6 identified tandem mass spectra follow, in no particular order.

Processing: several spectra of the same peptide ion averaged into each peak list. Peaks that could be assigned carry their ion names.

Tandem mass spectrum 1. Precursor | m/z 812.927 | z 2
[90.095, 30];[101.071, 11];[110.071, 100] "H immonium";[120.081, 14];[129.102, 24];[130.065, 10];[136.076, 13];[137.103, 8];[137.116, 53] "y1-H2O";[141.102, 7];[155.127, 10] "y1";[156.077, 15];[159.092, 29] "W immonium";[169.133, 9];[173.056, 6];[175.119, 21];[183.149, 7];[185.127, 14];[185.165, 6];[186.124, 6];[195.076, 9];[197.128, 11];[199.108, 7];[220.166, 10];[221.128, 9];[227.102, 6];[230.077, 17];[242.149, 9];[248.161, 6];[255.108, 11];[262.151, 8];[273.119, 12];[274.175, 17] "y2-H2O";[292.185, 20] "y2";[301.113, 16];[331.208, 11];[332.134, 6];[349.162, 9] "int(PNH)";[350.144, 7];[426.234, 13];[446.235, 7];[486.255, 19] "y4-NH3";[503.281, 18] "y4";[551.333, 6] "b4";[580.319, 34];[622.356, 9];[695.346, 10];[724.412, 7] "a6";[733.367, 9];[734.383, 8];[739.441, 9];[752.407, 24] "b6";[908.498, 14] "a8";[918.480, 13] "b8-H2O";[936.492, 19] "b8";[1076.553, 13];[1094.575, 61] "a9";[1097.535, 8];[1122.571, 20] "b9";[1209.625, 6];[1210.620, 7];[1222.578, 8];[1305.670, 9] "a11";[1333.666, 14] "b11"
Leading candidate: R(+10)VWVSNPSWPNHK(+8)
Certainty: confident, 99%
Modified residues: a heavy SILAC label on R1 and a heavy SILAC label on K13
Chemical formula: C62[13C]12H107N17[15N]6O18
From protein: Aspartate aminotransferase (aspC, P00509)
Organism: Escherichia coli

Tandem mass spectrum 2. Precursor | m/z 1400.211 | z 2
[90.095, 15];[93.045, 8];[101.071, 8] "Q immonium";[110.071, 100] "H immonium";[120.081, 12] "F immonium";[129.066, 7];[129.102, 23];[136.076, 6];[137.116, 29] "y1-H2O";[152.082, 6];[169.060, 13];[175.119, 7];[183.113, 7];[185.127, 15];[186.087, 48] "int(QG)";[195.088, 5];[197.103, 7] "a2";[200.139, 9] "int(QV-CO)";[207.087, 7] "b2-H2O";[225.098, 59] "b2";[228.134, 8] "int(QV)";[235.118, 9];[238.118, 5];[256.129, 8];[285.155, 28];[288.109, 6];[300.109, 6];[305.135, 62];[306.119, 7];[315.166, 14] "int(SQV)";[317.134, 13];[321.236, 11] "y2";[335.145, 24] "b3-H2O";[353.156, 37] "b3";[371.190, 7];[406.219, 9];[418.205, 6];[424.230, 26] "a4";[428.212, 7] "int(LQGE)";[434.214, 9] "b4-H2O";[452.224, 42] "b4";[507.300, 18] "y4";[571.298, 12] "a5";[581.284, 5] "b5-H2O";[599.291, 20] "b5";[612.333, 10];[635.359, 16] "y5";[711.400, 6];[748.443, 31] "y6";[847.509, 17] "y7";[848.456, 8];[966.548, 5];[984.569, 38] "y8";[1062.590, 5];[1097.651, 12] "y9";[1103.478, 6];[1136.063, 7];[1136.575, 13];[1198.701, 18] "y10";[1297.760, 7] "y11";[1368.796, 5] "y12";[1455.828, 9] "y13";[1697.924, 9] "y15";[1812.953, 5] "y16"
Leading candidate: HSQVFSTAEDNQSAVTIHVLQGER(+10)K(+8)
Certainty: confident, 99%
Modified residues: a heavy SILAC label on R24 and a heavy SILAC label on K25
Chemical formula: C106[13C]12H189N31[15N]6O41
From protein: Chaperone protein DnaK (dnaK, P0A6Y8)
Organism: Escherichia coli

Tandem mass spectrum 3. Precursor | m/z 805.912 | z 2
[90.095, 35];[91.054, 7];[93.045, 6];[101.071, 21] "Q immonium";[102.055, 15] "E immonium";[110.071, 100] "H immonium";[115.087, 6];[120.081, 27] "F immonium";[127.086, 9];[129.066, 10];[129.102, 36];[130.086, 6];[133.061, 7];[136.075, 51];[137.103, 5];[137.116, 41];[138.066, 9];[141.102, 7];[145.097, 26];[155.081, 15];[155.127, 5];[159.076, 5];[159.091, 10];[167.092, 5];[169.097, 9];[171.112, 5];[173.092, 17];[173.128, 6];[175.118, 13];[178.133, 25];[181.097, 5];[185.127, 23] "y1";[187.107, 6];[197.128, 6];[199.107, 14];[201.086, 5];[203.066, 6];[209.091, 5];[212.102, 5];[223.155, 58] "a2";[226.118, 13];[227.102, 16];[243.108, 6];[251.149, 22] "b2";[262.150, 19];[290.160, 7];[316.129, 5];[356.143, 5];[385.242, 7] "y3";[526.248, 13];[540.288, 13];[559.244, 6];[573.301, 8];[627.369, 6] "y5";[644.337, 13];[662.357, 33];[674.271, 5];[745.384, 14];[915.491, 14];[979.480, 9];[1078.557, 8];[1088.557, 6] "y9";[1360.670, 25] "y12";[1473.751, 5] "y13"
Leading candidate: HISGQFNAELESIR(+10)
Certainty: probable, 90%
Modified residues: a heavy SILAC label on R14
Chemical formula: C63[13C]6H109N17[15N]4O23
From protein: Phosphate-specific transport system accessory protein PhoU (phoU, P0A9K7)
Organism: Escherichia coli

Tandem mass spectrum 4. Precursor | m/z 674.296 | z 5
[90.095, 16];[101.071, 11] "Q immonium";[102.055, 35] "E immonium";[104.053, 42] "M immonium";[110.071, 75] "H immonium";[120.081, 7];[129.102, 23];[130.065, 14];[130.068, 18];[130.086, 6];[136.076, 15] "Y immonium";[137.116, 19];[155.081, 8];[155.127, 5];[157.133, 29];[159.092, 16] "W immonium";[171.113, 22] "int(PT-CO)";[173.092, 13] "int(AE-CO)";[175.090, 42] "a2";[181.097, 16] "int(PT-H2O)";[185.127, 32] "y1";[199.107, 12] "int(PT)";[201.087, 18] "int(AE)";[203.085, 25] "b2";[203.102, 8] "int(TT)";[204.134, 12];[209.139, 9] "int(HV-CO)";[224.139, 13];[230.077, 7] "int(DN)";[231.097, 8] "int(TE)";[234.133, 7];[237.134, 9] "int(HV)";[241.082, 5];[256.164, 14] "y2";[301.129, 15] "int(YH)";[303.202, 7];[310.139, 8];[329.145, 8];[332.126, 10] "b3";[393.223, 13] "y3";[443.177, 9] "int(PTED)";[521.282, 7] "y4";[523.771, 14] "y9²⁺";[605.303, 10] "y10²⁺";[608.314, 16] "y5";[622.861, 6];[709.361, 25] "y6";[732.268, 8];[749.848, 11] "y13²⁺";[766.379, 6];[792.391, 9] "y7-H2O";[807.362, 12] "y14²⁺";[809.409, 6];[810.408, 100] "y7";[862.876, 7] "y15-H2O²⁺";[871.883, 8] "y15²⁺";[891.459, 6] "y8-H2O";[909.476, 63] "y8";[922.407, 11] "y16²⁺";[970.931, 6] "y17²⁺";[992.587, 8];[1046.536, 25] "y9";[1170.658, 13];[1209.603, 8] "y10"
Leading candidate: MAEENK(+8)WTDNAEPTEDSSDYHVTTSQHAR(+10)
Certainty: confident, 99%
Modified residues: a heavy SILAC label on K6 and a heavy SILAC label on R29
Chemical formula: C126[13C]12H205N35[15N]6O55S
From protein: Translation initiation factor IF-2 (infB, P0A705)
Organism: Escherichia coli

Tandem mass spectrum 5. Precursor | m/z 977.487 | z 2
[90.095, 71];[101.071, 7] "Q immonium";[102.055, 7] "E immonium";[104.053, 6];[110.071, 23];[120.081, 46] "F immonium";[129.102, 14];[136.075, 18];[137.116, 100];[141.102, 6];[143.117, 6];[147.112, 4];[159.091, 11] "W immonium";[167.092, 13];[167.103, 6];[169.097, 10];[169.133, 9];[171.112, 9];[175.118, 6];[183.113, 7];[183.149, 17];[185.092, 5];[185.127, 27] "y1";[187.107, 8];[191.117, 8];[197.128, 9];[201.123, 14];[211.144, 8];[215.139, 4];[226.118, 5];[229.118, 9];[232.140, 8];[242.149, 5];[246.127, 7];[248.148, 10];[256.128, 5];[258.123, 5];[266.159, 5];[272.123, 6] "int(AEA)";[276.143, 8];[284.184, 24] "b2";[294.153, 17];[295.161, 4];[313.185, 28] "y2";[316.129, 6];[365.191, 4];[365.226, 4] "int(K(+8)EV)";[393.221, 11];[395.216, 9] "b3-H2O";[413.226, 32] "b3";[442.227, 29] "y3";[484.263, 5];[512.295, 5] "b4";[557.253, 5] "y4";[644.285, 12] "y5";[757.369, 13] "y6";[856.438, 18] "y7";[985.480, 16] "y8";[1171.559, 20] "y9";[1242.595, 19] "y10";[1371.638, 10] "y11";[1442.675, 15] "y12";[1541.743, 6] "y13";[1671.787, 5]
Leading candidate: FK(+8)EVAEAWEVLSDEQR(+10)
Certainty: confident, 99%
Modified residues: a heavy SILAC label on K2 and a heavy SILAC label on R16
Chemical formula: C74[13C]12H130N16[15N]6O29
From protein: Curved DNA-binding protein (cbpA, P36659)
Organism: Escherichia coli

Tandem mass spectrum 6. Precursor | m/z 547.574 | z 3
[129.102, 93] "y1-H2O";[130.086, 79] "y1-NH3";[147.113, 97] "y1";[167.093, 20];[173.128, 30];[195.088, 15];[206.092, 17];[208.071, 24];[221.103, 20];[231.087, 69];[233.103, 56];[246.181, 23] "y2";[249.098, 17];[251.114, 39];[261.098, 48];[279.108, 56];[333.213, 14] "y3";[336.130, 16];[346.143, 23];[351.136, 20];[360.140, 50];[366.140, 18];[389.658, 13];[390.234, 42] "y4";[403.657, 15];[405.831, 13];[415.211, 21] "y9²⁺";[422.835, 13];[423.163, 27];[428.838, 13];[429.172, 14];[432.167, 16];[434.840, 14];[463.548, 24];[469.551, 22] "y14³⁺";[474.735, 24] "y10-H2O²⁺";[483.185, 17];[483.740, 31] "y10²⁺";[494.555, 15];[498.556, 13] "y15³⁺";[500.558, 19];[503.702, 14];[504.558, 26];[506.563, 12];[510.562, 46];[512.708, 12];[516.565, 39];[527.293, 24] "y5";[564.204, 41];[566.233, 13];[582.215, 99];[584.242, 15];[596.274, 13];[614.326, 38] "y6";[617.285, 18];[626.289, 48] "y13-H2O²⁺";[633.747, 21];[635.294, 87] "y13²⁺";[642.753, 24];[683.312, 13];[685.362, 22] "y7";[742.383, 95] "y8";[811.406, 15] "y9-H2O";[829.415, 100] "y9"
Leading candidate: M(ox)SHSTDHSGASHGSVK
Certainty: confident, 98%
Modified residues: oxidation on M1
Chemical formula: C64H101N23O26S
From protein: Cytochrome bo(3) ubiquinol oxidase subunit 4 (cyoD, P0ABJ6)
Organism: Escherichia coli

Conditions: The biological material was derived from Escherichia coli. Spectra were acquired by HCD fragmentation.